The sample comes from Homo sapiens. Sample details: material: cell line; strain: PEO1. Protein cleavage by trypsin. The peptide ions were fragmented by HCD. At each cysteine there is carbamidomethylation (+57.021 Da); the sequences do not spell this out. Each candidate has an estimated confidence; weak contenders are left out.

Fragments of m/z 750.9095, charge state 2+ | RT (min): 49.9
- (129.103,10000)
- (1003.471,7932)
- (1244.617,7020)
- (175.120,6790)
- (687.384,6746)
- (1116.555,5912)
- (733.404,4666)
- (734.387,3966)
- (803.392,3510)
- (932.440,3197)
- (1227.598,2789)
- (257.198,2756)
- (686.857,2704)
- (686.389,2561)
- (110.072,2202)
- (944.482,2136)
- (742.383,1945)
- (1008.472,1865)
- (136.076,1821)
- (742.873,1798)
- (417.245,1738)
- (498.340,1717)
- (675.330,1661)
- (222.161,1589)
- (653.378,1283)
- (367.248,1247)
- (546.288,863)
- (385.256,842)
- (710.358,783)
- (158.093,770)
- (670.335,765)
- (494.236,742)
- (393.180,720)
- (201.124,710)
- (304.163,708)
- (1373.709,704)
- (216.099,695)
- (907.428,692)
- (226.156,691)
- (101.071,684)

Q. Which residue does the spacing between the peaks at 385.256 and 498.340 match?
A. The match is leucine or isoleucine (L/I): gap 113.084, residue mass 113.084.

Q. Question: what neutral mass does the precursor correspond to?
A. It is 1499.804 Da, since (m/z − 1.00728) × 2 gives that value.

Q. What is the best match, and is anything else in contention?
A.
1) KKQLAEQEELER - fairly high, 90%

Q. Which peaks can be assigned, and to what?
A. y1 (175.120); y2 (304.163); y3 (417.245); y4 (546.288); y5 (675.330); y6 (803.392); y7 (932.440); y8 (1003.471); y9 (1116.555); y10 (1244.617); y11^2 (686.857); b2 (257.198); b3 (385.256); b4 (498.340); y1-NH3 (158.093); y10-NH3 (1227.598); b3-H2O (367.248); Q immonium (101.071)

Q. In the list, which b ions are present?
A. b2, b3 and b4.

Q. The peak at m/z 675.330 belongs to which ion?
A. Ion: y5. m/z: 675.330. Corresponds to the last 5 residues (EELER), charge 1+.

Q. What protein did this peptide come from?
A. Switch-associated protein 70 (SWAP70, Q9UH65), residues 328 to 339.

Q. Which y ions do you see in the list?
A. y1, y2, y3, y4, y5, y6, y7, y8, y9, y10 and y11.